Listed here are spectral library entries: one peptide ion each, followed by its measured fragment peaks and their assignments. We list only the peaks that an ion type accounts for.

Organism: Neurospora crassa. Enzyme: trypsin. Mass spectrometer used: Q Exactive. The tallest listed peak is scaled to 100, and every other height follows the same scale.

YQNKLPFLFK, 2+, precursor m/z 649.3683
    101.07 <9> "imm. Q"
    120.08 <70> "imm. F"
    129.10 <57> "y1-H2O"
    130.09 <24> "y1-NH3"
    136.08 <100> "imm. Y"
    147.11 <34> "y1"
    275.10 <9> "b2-NH3"
    276.17 <6> "y2-H2O"
    292.13 <15> "b2"
    294.18 <21> "y2"
    358.21 <20> "internal LPF"
    407.27 <8> "y3"
    505.28 <6> "internal PFLF"
    647.35 <7> "b5"
    651.39 <26> "y5"
    764.47 <7> "y6"
Probability: 0.99

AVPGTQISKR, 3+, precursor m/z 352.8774
    101.07 <12> "imm. Q"
    112.09 <5> "imm. R-NH3"
    143.12 <100> "a2"
    158.09 <4> "y1-NH3"
    171.11 <20> "b2"
    175.12 <72> "y1"
    238.12 <5> "internal PGT-H2O"
    256.13 <9> "internal PGT"
    296.18 <14> "y8^3"
    303.21 <15> "y2"
    307.19 <5> "y5-H2O^2"
    307.69 <15> "y5-NH3^2"
    384.19 <16> "internal PGTQ"
    386.23 <5> "y7-H2O^2"
    390.25 <47> "y3"
    395.23 <20> "y7^2"
    434.76 <4> "y8-H2O^2"
    435.25 <9> "y8-NH3^2"
    443.76 <10> "y8^2"
    503.33 <38> "y4"
    631.39 <26> "y5"
    732.44 <17> "y6"
    772.44 <5> "y7-NH3"
    789.46 <46> "y7"
Probability: 0.99

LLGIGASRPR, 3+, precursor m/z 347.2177
    112.09 <20> "imm. R-NH3"
    157.11 <5> "y1-H2O"
    158.09 <30> "y1-NH3"
    175.12 <100> "y1"
    199.18 <44> "a2"
    227.18 <6> "b2"
    228.13 <10> "internal GIG"
    255.15 <10> "y2-NH3"
    272.17 <17> "y2"
    322.19 <16> "y6^2"
    372.20 <6> "internal GASR"
    378.73 <13> "y7^2"
    407.24 <79> "y8^2"
    463.78 <26> "y9^2"
    498.28 <10> "y4-NH3"
    515.31 <6> "y4"
    569.32 <6> "y5-NH3"
    626.34 <51> "y6-NH3"
    643.37 <26> "y6"
    796.45 <5> "y8-NH3"
Probability: 0.99

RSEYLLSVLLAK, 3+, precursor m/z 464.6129
    129.10 <24> "y1-H2O"
    130.09 <12> "y1-NH3"
    136.08 <39> "imm. Y"
    147.11 <23> "y1"
    200.14 <7> "y2-H2O"
    201.12 <7> "y2-NH3"
    218.15 <32> "y2"
    282.18 <13> "internal LSV-H2O"
    300.19 <35> "internal LSV"
    331.23 <22> "y3"
    356.16 <5> "b3-NH3"
    373.18 <51> "b3"
    413.28 <10> "internal LLSV"
    444.32 <25> "y4"
    508.25 <25> "a4"
    536.25 <100> "b4"
    543.39 <9> "y5"
    621.34 <54> "a5"
    630.42 <40> "y6"
    649.33 <71> "b5"
    743.50 <14> "y7"
    831.44 <9> "b7-H2O"
Probability: 0.99